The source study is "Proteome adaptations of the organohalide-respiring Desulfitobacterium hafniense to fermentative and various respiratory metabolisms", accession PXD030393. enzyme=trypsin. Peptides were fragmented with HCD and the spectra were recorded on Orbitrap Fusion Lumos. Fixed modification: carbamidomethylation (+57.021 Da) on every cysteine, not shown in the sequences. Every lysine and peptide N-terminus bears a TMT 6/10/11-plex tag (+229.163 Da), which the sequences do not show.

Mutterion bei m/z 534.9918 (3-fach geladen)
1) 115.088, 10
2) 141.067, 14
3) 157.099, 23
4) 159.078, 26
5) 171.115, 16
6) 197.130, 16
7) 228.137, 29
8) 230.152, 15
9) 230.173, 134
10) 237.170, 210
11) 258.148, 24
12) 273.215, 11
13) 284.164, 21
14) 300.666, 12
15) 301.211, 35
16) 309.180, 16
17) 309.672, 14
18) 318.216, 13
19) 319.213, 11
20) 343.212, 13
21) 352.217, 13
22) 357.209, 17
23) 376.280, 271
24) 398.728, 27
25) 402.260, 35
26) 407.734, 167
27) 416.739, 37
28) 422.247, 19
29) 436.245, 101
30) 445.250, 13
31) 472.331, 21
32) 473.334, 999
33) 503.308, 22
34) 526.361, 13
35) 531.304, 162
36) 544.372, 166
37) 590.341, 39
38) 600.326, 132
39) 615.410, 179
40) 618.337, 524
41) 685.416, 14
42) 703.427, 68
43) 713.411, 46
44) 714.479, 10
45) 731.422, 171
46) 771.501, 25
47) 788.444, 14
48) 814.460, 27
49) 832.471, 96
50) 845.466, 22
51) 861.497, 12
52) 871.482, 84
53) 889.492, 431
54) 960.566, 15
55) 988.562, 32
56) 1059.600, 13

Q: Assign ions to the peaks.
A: y2 at 473.334, b4 at 618.337, b7 at 889.492, y1 at 376.280, y2^2+ at 237.170, y4 at 615.410, b5 at 731.422, y3 at 544.372, b3 at 531.304, tag ion at 230.173, b4-H2O at 600.326, b6 at 832.471, b7-H2O at 871.482, a5 at 703.427, b5-H2O at 713.411, a4 at 590.341, b2 at 402.260, b1 at 301.211, b8 at 988.562, int(GVA) at 228.137, b6-H2O at 814.460, int(TG) at 159.078, y6 at 771.501, int(TGV) at 258.148, int(GV) at 157.099, a3 at 503.308, int(VA) at 171.115, a8 at 960.566, int(TG-H2O) at 141.067, y3-H2O at 526.361, b9 at 1059.600, a7 at 861.497, a1 at 273.215, y5 at 714.479

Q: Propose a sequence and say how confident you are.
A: ATESITGVAAPK (99%)

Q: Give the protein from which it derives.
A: nitrite reductase (cytochrome; ammonia-forming) (Dhaf_4234, B8FUH1), residues 398 to 409.

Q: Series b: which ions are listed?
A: b1, b2, b3, b4, b5, b6, b7, b8 and b9.

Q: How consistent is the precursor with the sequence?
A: From the calculated m/z, 534.9871, an error of +8.8 ppm follows.

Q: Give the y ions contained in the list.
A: y1, y2, y3, y4, y5 and y6.